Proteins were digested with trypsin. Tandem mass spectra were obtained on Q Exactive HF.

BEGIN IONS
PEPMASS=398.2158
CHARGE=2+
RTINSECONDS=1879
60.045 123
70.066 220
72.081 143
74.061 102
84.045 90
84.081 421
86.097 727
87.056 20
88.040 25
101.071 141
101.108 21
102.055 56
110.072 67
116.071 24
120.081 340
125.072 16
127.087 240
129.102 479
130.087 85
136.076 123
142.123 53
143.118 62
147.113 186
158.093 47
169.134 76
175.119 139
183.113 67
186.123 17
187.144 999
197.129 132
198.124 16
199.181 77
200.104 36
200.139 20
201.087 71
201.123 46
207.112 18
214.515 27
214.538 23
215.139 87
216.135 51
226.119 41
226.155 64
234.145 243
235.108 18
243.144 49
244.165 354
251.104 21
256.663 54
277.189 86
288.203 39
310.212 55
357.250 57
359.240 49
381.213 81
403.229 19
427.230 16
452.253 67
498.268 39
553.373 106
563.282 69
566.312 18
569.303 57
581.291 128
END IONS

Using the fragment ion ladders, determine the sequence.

Charge 2+ and m/z 398.2158 put the neutral mass of the precursor at 794.417 Da.

Beginning at water plus a proton (19.018), read the y ions from the C-terminus:
y1 147.113: +128.095 = K
y2 234.145: +87.032 = S
y3 381.213: +147.068 = F
y4 452.253: +71.040 = A
y5 581.291: +129.038 = E
How far from the last y ion to MH+? 214.13 = perhaps L/I + T (order unknown)

Sequence with mass gaps: <gap 214.13>EAFSK.

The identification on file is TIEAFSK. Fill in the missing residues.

214.13 Da is TI, whose residues add up to 214.132.
Whole peptide: calculated 794.417 Da, measured 794.417.

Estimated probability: 0.98
Interpreted peaks:
147.113 → y(1) +K
234.145 → y(2) +S
381.213 → y(3) +F
452.253 → y(4) +A
581.291 → y(5) +E
215.139 → b(2) +TI
129.102 → y(1)-H2O
130.087 → y(1)-NH3
216.135 → y(2)-H2O
563.282 → y(5)-H2O
197.129 → b(2)-H2O
74.061 → a(1)
187.144 → a(2)
201.087 → internal EA
207.112 → internal FS-CO
235.108 → internal FS
60.045 → S immonium
84.045 → E-H2O immonium
84.081 → K-NH3 immonium
86.097 → L/I immonium
101.108 → K immonium
102.055 → E immonium
120.081 → F immonium